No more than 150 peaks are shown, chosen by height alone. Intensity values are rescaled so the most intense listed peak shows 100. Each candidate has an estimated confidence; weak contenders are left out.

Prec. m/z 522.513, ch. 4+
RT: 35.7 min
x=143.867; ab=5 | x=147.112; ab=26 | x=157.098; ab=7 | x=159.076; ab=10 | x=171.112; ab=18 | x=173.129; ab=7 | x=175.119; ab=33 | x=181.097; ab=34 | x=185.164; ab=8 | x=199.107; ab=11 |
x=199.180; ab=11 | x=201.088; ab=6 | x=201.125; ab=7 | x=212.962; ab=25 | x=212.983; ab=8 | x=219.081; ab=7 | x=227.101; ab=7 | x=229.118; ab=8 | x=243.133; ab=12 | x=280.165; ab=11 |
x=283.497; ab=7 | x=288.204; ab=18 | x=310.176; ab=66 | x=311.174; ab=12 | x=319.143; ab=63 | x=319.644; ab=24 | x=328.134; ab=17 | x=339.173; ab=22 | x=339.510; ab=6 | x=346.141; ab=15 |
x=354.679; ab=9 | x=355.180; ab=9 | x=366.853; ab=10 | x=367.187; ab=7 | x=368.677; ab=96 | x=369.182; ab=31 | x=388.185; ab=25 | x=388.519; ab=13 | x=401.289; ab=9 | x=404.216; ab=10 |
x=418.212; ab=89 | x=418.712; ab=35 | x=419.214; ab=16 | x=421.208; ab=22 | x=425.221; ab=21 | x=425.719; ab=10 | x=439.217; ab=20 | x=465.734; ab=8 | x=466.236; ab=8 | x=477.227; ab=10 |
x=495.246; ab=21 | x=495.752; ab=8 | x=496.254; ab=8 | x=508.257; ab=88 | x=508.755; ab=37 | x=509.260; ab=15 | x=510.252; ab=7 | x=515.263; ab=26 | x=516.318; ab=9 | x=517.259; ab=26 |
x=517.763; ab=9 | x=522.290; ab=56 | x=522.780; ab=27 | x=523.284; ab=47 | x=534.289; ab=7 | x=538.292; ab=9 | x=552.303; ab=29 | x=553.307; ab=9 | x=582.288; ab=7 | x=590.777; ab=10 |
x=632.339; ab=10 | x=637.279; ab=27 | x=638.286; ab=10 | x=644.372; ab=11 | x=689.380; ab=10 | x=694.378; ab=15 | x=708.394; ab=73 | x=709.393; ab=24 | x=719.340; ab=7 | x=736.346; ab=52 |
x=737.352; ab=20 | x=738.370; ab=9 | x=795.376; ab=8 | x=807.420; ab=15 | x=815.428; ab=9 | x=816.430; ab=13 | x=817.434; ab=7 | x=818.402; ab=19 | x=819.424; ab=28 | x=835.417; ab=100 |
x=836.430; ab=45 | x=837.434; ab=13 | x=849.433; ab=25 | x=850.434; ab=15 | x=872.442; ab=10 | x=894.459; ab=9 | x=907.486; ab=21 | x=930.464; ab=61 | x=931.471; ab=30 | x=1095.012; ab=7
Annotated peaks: y1 +K at 147.112; y2 +Y at 310.176; y3 +E at 439.217; y4 +L at 552.303; y6 +GV at 708.394; y8 +AQ at 907.486; b5 at 637.279; b5²⁺ at 319.143; b6 +V at 736.346; b6²⁺ at 368.677; b7 +V at 835.417; b7²⁺ at 418.212; b9²⁺ +PT at 517.259; b10²⁺ +M[+15.9949] at 590.777; y3-H2O at 421.208; y4-H2O at 534.289; y7-NH3 at 819.424; b9-H2O²⁺ at 508.257; a7 at 807.420; internal-GV at 157.098; internal-PT-CO at 171.112; internal-PT-H2O at 181.097; internal-PT at 199.107; internal-M[+15.9949]A at 219.081; internal-LE at 243.133; internal-PTM[+15.9949]-H2O at 328.134; internal-PTM[+15.9949] at 346.141; b5²⁺ isotope at 319.644; b6²⁺ isotope at 369.182; b7²⁺ isotope at 418.712; b7²⁺ 2nd isotope at 419.214; b9-H2O²⁺ isotope at 508.755; b9-H2O²⁺ 2nd isotope at 509.260; b9²⁺ isotope at 517.763; y4 isotope at 553.307; b5 isotope at 638.286; y6 isotope at 709.393; b6 isotope at 737.352
Shortlist:
* NRHNDVVPTM[+15.9949]AQGVLEYK | 0.50
* NRHNDVVPTM[+15.9949]AQGVIEYK | 0.50
These differ only by I and L, which have the same mass.

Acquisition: The sample is from Bos taurus. Experimental condition: strain: German Holstein; material: kidney cortex and medulla; medium: total mixed ration, 15% crude protein. Protein cleavage by trypsin. Run on Q Exactive HF.